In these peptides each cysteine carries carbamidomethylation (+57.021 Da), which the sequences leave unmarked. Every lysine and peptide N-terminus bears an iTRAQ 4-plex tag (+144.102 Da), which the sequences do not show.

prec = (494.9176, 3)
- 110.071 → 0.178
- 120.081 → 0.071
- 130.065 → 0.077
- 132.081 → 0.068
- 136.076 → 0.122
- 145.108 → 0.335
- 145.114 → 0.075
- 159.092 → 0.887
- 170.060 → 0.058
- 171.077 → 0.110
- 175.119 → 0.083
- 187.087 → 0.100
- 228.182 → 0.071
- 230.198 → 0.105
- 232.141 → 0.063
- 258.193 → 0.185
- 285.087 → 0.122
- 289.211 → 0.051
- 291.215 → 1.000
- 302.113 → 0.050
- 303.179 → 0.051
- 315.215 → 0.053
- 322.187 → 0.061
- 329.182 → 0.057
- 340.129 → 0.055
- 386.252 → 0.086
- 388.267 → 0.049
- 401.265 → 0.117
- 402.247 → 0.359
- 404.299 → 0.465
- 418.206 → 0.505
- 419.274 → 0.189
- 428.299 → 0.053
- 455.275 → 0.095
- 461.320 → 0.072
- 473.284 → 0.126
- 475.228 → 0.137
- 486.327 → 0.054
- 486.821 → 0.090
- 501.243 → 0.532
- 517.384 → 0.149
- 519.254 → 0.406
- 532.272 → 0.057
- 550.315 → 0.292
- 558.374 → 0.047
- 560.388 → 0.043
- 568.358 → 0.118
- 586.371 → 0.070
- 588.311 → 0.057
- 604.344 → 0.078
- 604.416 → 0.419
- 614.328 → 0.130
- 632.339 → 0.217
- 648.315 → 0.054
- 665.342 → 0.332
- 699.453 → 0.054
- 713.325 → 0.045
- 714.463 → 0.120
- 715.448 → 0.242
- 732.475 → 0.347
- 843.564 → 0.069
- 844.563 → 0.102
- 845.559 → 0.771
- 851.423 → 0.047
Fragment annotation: 291.215 is y1+, 419.274 is y2+, 550.315 is y3+, 665.342 is y4+, 851.423 is y5+, 232.141 is b1+, 303.179 is b2+, 418.206 is b3+, 519.254 is b4+, 632.339 is b5+, 401.265 is y2-H2O+, 402.247 is y2-NH3+, 648.315 is y4-NH3+, 501.243 is b4-H2O+, 614.328 is b5-H2O+, 604.344 is a5+, 302.113 is int. WN[Deamidated], 159.092 is immonium W, 145.108 is cleaved tag
ID: SADTLWN[Deamidated]MQK 90%
Intensity explained: 50%; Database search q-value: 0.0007; Taxon: Mus musculus; Measured neutral mass: 1481.731 Da

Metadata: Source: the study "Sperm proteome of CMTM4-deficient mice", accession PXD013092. In terms of species, the sample is from Mus musculus. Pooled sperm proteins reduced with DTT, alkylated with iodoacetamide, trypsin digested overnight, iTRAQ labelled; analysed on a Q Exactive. Sample conditions: material: sperm; itraq mix: Cmtm4 knockout and wild type. Protein digestion was performed with trypsin. Recorded on Q Exactive.